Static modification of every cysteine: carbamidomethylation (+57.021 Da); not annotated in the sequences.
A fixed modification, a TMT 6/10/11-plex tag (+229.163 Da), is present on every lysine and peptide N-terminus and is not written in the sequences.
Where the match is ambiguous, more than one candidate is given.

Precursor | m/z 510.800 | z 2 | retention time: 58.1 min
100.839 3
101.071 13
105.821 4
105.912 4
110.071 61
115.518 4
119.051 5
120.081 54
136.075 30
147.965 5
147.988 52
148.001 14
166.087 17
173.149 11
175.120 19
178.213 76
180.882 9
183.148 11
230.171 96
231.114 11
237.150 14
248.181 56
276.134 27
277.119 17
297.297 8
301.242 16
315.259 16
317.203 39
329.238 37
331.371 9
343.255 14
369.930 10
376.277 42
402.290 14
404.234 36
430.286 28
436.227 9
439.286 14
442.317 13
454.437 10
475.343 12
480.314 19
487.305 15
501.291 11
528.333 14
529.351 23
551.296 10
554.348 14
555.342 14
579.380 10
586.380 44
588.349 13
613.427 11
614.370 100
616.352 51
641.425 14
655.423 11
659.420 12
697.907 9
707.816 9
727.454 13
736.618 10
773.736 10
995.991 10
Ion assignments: 614.370: b4; 230.171: cleaved tag; 120.081: imm F; 586.380: a4; 317.203: b1; 404.234: b2; 276.134: y2-18; 277.119: y2-17; 166.087: y1; 727.454: b5; 101.071: imm Q; 501.291: b3
Leading candidate: SSPLIQF (prob. 50%); or SSPLLQF (prob. 50%)
These differ only by I and L, which have the same mass.

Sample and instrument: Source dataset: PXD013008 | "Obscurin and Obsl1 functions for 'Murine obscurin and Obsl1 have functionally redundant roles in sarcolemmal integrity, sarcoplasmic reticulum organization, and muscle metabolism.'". The sample under study is from Mus musculus. Whole muscle lysed, acto-myosin removed by precipitation, trypsin digest, isobaric TMT labelling, pooled and fractionated by high pH reverse phase; nano UPLC C18 on Orbitrap with HCD and EThcD fragmentation. Sample details: run type: fraction series; material: soleus muscle. The enzyme used for digestion was trypsin. Acquisition details: instrument LTQ Orbitrap Elite, fragmentation HCD.